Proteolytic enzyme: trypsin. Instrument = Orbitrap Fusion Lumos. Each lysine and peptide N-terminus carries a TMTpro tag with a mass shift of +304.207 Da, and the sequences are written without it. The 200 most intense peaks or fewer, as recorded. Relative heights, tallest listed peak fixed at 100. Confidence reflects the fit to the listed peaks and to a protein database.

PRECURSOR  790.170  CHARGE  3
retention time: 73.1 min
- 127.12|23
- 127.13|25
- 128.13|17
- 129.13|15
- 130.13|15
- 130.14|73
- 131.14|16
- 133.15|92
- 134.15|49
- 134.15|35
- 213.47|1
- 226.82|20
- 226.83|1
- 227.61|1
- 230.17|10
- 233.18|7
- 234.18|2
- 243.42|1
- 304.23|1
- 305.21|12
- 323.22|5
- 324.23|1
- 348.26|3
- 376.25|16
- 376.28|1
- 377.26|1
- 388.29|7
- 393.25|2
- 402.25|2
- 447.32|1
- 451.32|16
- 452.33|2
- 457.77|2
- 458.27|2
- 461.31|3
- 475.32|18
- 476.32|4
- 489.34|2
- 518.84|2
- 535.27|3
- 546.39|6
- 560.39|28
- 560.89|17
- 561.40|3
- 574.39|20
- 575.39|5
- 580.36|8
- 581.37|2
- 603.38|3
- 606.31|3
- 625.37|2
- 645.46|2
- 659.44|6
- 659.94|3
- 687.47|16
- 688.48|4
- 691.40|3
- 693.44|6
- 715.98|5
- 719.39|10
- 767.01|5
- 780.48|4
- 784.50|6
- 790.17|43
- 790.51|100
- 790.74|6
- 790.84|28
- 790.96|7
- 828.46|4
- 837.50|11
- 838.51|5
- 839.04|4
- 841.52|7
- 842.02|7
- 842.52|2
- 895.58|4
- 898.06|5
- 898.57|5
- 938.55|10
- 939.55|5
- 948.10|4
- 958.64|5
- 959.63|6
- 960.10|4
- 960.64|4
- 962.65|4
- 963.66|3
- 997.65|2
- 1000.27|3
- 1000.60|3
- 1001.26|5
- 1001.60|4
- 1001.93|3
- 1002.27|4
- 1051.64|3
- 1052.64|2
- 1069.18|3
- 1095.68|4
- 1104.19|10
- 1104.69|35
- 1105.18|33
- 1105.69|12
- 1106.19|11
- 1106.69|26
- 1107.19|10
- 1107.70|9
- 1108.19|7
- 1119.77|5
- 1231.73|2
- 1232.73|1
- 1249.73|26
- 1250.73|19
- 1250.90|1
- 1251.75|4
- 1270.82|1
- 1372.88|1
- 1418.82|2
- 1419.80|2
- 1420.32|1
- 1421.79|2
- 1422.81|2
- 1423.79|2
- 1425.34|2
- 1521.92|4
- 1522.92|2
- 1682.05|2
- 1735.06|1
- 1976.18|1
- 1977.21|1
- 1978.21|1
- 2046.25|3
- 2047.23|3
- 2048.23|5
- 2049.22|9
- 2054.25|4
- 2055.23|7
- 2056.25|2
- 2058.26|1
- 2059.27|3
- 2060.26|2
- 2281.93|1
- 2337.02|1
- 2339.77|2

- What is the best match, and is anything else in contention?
  - AVVIKPTLTGSLEK | very high, 99%

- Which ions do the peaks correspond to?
  127.12 (reporter); 127.13 (reporter); 128.13 (reporter); 129.13 (reporter); 130.13 (reporter); 130.14 (reporter); 131.14 (reporter); 133.15 (reporter); 134.15 (reporter); 134.15 (reporter); 305.21 (cleaved tag); 348.26 (a1); 376.25 (b1); 377.26 (b1 isotope); 447.32 (a2); 451.32 (y1); 452.33 (y1 isotope); 475.32 (b2); 476.32 (b2 isotope); 546.39 (a3); 560.39 (b5 2+); 560.89 (b5 2+ isotope); 561.40 (b5 2+ 2nd isotope); 574.39 (b3); 575.39 (b3 isotope); 580.36 (y2); 581.37 (y2 isotope); 625.37 (y9 2+); 645.46 (internal VIK); 659.44 (b7 2+); 659.94 (b7 2+ isotope); 687.47 (b4); 688.48 (b4 isotope); 693.44 (y3); 715.98 (b8 2+); 780.48 (y4); 784.50 (precursor-NH3 3+); 790.17 (precursor 3+); 790.51 (precursor 3+ isotope); 790.84 (precursor 3+ 2nd isotope); 837.50 (y5); 838.51 (y5 isotope); 841.52 (y10 2+); 842.02 (y10 2+ isotope); 842.52 (y10 2+ 2nd isotope); 898.06 (y11 2+); 898.57 (y11 2+ isotope); 938.55 (y6); 939.55 (y6 isotope); 1051.64 (y7); 1052.64 (y7 isotope); 1119.77 (b5); 1231.73 (y9-H2O); 1232.73 (y9-H2O isotope); 1249.73 (y9); 1250.73 (y9 isotope)

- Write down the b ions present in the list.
  b1, b2, b3, b4, b5, b7 and b8.

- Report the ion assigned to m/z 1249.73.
  m/z 1249.73 is due to y9, that is, the last 9 residues (PTLTGSLEK), charge 1+.

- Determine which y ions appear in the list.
  y1, y2, y3, y4, y5, y6, y7, y9, y10 and y11.

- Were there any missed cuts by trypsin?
  None were missed.